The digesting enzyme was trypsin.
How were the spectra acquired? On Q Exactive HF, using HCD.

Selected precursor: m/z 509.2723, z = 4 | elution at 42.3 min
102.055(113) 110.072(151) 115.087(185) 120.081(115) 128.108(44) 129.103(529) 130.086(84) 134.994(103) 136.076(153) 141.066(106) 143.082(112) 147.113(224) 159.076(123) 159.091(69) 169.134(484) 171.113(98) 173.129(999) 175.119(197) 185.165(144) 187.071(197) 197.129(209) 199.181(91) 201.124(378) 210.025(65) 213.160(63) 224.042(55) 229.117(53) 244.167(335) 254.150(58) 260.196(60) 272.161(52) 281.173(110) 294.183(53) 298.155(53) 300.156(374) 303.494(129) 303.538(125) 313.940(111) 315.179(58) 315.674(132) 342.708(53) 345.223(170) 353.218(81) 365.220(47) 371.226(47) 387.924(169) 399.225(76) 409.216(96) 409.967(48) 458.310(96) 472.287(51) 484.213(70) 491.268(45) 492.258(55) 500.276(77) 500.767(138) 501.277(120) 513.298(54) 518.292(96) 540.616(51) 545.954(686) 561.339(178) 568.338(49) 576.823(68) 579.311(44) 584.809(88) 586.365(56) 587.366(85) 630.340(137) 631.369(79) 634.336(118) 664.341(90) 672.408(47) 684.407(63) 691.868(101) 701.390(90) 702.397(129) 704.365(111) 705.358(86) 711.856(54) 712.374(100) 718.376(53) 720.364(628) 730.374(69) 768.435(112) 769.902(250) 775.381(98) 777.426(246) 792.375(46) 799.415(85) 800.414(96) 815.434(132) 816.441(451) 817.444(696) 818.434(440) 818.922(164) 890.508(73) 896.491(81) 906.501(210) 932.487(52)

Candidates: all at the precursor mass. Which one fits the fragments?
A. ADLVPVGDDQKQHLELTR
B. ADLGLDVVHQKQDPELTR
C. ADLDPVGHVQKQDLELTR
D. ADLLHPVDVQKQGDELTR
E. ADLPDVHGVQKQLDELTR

Best fit: A

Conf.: 99%
Fragment assignments: 102.055 -> immonium E | 110.072 -> immonium H | 159.076 -> a2 | 175.119 -> y1 | 187.071 -> b2 | 254.150 -> int(PVG) | 272.161 -> a3 | 300.156 -> b3 | 353.218 -> int(VPVG) | 371.226 -> a4 | 399.225 -> b4 | 500.276 -> y4-H2O | 518.292 -> y4 | 545.954 -> y14^3 | 576.823 -> y9^2 | 631.369 -> y5 | 634.336 -> y10^2 | 691.868 -> y11^2 | 711.856 -> y12-NH3^2 | 720.364 -> y12^2 | 768.435 -> y6 | 769.902 -> y13^2 | 818.434 -> y14^2 | 896.491 -> y7